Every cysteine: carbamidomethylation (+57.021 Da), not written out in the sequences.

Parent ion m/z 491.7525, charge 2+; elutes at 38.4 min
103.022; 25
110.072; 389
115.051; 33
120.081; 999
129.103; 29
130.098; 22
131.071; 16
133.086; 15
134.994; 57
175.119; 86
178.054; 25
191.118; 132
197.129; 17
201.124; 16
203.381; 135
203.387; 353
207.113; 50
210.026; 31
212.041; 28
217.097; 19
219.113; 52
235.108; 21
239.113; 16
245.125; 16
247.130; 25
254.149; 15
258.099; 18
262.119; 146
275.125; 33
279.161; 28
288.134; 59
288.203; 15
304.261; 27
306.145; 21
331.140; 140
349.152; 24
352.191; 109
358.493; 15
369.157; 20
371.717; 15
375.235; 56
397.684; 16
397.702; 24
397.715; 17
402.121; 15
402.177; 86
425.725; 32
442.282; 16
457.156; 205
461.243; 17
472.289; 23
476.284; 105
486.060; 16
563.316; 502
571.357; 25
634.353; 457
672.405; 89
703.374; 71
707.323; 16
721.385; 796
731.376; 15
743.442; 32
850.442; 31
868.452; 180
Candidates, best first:
- [Carbamyl]-AFSASTSLR - firm
Mods: carbamylation on the N-terminus
Elemental formula: C41H67N13O15
Theoretical neutral mass: 981.4880 Da
Precursor error: +2.5 ppm
Bonds covered: 8 of 8
Source protein: Zinc finger protein 799 (ZNF799, Q96GE5)
Residues: 289-297
Matched peaks: 115.051 -> b_1, 120.081 -> F immonium, 175.119 -> y_1, 201.124 -> internal SL, 207.113 -> internal FS-CO, 217.097 -> internal FS-H2O, 235.108 -> internal FS, 262.119 -> b_2, 288.134 -> internal FSA-H2O, 288.203 -> y_2, 306.145 -> internal FSA, 331.140 -> b_3-H2O, 349.152 -> b_3, 352.191 -> y_7-H2O(2+), 375.235 -> y_3, 402.177 -> b_4-H2O, 425.725 -> y_8-H2O(2+), 476.284 -> y_4, 563.316 -> y_5, 634.353 -> y_6, 703.374 -> y_7-H2O, 721.385 -> y_7, 850.442 -> y_8-H2O, 868.452 -> y_8

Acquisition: The biological material was derived from Homo sapiens. Sample conditions: strain: U2OS; material: cells; method: Q Exactive HF; fraction: F4. Digest: trypsin. The fragmentation method was HCD.